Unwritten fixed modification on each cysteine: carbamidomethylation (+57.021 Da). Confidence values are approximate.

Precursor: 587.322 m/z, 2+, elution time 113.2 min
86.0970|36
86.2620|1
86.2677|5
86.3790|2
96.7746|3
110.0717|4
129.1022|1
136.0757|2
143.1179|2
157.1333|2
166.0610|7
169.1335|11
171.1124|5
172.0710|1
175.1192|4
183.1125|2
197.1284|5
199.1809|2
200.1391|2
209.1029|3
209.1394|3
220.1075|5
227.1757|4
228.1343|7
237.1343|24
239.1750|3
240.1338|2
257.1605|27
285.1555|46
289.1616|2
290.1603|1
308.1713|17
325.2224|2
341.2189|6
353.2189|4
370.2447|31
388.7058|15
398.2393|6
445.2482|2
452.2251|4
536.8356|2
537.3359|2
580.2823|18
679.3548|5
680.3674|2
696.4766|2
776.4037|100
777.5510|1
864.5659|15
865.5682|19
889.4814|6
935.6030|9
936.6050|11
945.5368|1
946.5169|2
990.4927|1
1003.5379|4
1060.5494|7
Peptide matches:
1. IGGGLPVGAYGGR, secure, 99%
PTMs: none | Chemical formula: C52H84N16O15 | Calculated monoisotopic mass: 1172.6302 Da | Intensity explained: 67% | Bonds covered: 10 of 12 | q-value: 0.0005 | Measured neutral mass: 1172.629 Da | Specificity: one end was not made by the enzyme | Residues the ladder does not order: G8-A9
What each peak is:
- y(1)+, 175.12
- y(3)+, 289.16
- y(4)+, 452.23
- y(6)+, 580.28
- y(7)+, 679.35
- y(8)+, 776.40
- y(8)++, 388.71
- y(9)+, 889.48
- y(9)++, 445.25
- y(10)+, 946.52
- y(11)+, 1003.54
- y(12)+, 1060.55
- b(2)+, 171.11
- b(3)+, 228.13
- b(4)+, 285.16
- b(5)+, 398.24
- a(2)+, 143.12
- a(3)+, 200.14
- a(4)+, 257.16
- a(5)+, 370.24
- int PV-CO, 169.13
- int GGG, 172.07
- int PV, 197.13
- immonium L/I, 86.10
- immonium Y, 136.08

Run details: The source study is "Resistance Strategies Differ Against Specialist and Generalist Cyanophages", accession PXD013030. Experimental condition: organism: Synechococcus; treatment: cyanophage infection. Digestion was done with trypsin. The spectra come from Q Exactive, and fragmentation was by HCD.